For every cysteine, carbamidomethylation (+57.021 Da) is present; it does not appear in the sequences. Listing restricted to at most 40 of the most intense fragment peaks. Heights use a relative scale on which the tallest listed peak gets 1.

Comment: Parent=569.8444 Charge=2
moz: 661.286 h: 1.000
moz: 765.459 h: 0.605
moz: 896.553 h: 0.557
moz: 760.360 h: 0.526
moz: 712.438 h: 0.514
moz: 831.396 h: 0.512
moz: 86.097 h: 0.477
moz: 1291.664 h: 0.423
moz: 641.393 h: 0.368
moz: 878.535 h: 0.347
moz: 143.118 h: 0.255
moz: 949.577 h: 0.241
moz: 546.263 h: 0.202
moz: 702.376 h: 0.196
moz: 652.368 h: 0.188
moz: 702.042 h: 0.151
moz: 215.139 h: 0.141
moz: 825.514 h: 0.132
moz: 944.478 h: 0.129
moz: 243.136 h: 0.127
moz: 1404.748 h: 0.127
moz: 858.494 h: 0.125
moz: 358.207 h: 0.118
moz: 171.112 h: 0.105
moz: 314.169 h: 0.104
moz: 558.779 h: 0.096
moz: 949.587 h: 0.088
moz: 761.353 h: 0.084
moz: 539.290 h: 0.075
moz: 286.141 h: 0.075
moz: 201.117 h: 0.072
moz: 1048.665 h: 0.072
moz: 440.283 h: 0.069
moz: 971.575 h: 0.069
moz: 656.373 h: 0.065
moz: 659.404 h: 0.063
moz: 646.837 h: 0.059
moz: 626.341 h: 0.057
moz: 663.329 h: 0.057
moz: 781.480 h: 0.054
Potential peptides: {"LEALAAIVNPK": 0.99}
PTMs: none
Calculated mass: 1137.6758 Da
Mass error: -1.3 ppm
Share of listed intensity explained: 30%
Backbone bonds with an ion: 5 of 10
Measured neutral mass: 1137.674 Da
Order not shown by the fragments: L1-E2, A6-V8, N9-K11
Annotation: immonium L/I at 86.10 | a2 at 215.14 | b2 at 243.14 | b3 at 314.17 | y3 at 358.21 | y6 at 641.39 | y7 at 712.44 | b8 at 781.48 | y8 at 825.51 | y9 at 896.55
Probable co-eluting peptide: AVRPDLLLAVDQEGGR, charge 3, m/z 570.31; its peaks: b2 at 171.11 | b5 at 539.29 | y5 at 546.26 | y6 at 661.29 | y7 at 760.36 | b7 at 765.46 | y8 at 831.40 | y9 at 944.48 | b9 at 949.58

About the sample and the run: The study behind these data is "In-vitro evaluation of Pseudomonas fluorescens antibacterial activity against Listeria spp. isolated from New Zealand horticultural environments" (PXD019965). The origin of the sample is Pseudomonas fluorescens. Cultures grown 24 h in BHI broth, pelleted; whole-cell lysates urea-denatured, cysteines alkylated with iodoacetamide, trypsin digested; nanoLC-MS/MS on TripleTOF 6600 with information-dependent acquisition, ProteinPilot search against UniProt P. fluorescens. The sample: material: cells; medium: BHI broth; time: 24 h growth; extract: whole-cell lysate, tryptic digest. Peptides were generated by digestion with trypsin. Mass spectrometer used: TripleTOF 6600.